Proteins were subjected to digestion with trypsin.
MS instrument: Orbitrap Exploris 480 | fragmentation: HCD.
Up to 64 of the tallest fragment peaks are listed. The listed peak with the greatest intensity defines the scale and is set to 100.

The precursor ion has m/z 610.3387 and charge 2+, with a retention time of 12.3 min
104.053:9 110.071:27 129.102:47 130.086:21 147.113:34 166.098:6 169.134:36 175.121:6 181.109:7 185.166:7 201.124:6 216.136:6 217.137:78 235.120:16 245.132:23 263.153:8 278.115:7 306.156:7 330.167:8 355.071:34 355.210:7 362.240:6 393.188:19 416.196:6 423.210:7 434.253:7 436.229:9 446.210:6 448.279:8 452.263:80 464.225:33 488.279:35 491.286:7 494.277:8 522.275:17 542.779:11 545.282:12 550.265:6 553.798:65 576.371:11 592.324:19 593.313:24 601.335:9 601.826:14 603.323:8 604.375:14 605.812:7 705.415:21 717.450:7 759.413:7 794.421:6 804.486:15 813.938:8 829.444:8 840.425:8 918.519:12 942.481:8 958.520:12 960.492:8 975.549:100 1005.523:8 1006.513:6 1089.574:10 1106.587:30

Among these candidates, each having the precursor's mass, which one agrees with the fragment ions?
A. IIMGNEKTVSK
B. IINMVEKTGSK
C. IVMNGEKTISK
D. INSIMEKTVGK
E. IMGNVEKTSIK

Option E, IMGNVEKTSIK. The b and y ion matches total 4 for A, 3 for B, 6 for C, 3 for D and 13 for E.

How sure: very high, 99%
Explained peaks:
y1 147.113
y4 448.279
y5 576.371
y6 705.415
y7 804.486
y8 918.519
y9 975.549
y9++ 488.279
y10 1106.587
y10++ 553.798
b2 245.132
b4 416.196
b9 960.492
y1-H2O 129.102
y1-NH3 130.086
y9-NH3 958.520
y10-NH3 1089.574
y10-NH3++ 545.282
b9-H2O 942.481
a2 217.137
precursor-H2O++ 601.335
precursor-NH3++ 601.826
int SI 201.124
imm M 104.053